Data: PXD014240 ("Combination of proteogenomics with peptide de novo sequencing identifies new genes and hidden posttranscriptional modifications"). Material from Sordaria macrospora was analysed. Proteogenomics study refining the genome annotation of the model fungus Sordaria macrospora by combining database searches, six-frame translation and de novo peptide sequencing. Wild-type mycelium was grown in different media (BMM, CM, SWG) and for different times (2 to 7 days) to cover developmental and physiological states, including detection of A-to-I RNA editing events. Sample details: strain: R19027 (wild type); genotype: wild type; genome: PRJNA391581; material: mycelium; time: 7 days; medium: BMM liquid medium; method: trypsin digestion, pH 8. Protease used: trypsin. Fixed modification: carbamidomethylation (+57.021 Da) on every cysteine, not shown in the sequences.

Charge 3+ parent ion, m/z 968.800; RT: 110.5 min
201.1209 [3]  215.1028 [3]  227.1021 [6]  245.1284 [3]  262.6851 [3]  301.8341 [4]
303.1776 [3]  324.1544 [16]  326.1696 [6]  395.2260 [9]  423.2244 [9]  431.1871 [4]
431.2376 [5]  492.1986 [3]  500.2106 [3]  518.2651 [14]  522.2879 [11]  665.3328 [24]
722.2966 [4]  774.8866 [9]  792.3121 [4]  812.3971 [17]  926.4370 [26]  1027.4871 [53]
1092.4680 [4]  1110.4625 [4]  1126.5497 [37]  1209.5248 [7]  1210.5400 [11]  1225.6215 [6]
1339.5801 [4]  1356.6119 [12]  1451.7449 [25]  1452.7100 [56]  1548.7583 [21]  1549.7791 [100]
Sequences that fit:
1) AGFSETESGPFVFPPEVVTNFFSQQR (0.99)
Chemical formula: C134H190N32O41
Backbone bonds with an ion: 15 of 25
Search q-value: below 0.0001
Source protein: Uncharacterized protein (SMACR_08088, A0A8S8ZSH8)
Position in protein: 753-778
Species: Sordaria macrospora
Neutral mass: 2903.378 Da
Residues the ladder does not order: A1-E5, T6-E7, S8-F11, P15-E16, Q25-R26
Interpreted peaks: 201.12 is VT internal, 227.10 is PE internal, 245.13 is PF internal, 303.18 is y2, 324.15 is PPE internal, 326.17 is PEV internal, 431.24 is y3, 492.20 is b5, 518.27 is y4, 522.29 is PPEVV internal, 665.33 is y5, 722.30 is b7, 774.89 is y13²⁺, 812.40 is y6, 926.44 is y7, 1027.49 is y8, 1092.47 is b11-H2O, 1110.46 is b11, 1126.55 is y9, 1209.52 is b12, 1225.62 is y10, 1356.61 is b13, 1451.74 is y12, 1548.76 is y13